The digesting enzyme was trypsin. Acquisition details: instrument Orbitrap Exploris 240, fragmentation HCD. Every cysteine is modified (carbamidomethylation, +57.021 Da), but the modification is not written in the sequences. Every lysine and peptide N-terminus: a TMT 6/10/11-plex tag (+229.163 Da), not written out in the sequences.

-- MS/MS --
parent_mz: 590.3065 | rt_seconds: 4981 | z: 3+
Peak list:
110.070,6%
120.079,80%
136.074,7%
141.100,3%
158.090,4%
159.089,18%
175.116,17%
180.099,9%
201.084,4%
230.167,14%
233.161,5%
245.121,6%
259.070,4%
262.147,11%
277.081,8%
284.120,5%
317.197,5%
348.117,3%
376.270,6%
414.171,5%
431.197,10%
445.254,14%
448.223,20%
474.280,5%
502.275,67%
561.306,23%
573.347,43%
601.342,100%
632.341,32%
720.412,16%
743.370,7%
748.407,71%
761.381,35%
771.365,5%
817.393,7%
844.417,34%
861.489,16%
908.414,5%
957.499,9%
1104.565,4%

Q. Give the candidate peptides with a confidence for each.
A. SQGVFLM(ox)EAIWSR
Confidence: 0.99

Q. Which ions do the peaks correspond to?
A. 120.079: imm(F) | 158.090: y1-NH3 | 159.089: imm(W) | 175.116: y1 | 201.084: EA internal | 230.167: cleaved tag | 245.121: y2-NH3 | 259.070: M(ox)E-H2O internal | 262.147: y2 | 277.081: M(ox)E internal | 317.197: b1 | 348.117: M(ox)EA internal | 431.197: y3-NH3 | 445.254: b2 | 448.223: y3 | 474.280: a3 | 502.275: b3 | 561.306: y4 | 573.347: a4 | 601.342: b4 | 632.341: y5 | 720.412: a5 | 743.370: y6-H2O | 748.407: b5 | 761.381: y6 | 844.417: y7-CH4SO | 861.489: b6 | 908.414: y7 | 957.499: y8-CH4SO | 1104.565: y9-CH4SO

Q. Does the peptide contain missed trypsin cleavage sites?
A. No missed cleavages.

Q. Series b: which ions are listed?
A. b1, b2, b3, b4, b5 and b6.